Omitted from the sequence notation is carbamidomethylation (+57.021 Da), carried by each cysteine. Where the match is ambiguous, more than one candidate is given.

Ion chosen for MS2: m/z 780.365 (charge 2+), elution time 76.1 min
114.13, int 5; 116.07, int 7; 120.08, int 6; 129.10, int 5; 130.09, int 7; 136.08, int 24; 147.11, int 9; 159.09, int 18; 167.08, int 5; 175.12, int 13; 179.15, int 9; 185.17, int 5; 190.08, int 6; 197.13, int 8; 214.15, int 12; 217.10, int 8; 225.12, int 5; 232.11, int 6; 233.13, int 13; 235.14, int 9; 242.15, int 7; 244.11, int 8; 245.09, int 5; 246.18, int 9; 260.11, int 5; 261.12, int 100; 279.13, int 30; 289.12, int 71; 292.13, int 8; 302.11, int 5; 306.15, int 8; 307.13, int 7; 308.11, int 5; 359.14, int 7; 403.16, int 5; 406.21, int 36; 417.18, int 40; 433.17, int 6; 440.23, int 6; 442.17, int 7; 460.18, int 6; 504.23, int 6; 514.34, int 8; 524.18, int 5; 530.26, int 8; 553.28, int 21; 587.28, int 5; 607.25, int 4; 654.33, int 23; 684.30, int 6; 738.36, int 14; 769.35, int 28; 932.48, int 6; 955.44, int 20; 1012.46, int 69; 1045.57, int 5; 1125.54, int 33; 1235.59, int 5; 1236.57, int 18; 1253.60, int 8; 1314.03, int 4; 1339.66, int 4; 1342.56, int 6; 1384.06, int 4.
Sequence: (ac)-TYQIGWDTFCVK, confident, 99%
Molecular formula: C72H102N16O21S | Calculated mass: 1558.7126 Da | Intensity explained: 67% | Protein match: Collagen alpha-1(XII) chain (COL12A1, Q99715) | Measured neutral mass: 1558.715 Da | Order taken from the database: T1-Y2
Labelled peaks: {"116.07": "a1", "120.08": "F immonium", "129.10": "y1-H2O", "130.09": "y1-NH3", "136.08": "Y immonium", "147.11": "y1", "159.09": "W immonium", "214.15": "int(QI-CO)", "232.11": "int(CV-CO)", "242.15": "int(QI)", "244.11": "int(GW)", "246.18": "y2", "260.11": "int(CV)", "279.13": "a2", "289.12": "b2-H2O", "292.13": "int(YQ)", "302.11": "int(WD)", "307.13": "b2", "308.11": "int(FC)", "359.14": "int(GWD)", "403.16": "int(WDT)", "406.21": "y3", "417.18": "b3-H2O", "460.18": "int(GWDT)", "524.18": "int(DTFC)", "530.26": "b4-H2O", "553.28": "y4", "587.28": "b5-H2O", "654.33": "y5", "769.35": "y6", "955.44": "y7", "1012.46": "y8", "1125.54": "y9", "1235.59": "y10-H2O", "1236.57": "y10-NH3", "1253.60": "y10"}

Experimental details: The sample was sourced from Homo sapiens. A draft map of the human proteome built by deep proteomic profiling of 30 histologically normal human samples: 17 adult tissues, 7 fetal tissues and 6 purified primary blood cell types. Each sample was fractionated at protein level (SDS-PAGE gel) or peptide level (basic reversed-phase), and each fraction was analysed by high-resolution LC-MS/MS on two Orbitrap instruments. The sample: clinical group: histologically normal; time: adult; material: testis; extract: SDS-PAGE gel protein fractionation; method: gel fractionation, LTQ Orbitrap Elite; fraction: 03. Cleavage enzyme: trypsin. The method of fragmentation was HCD.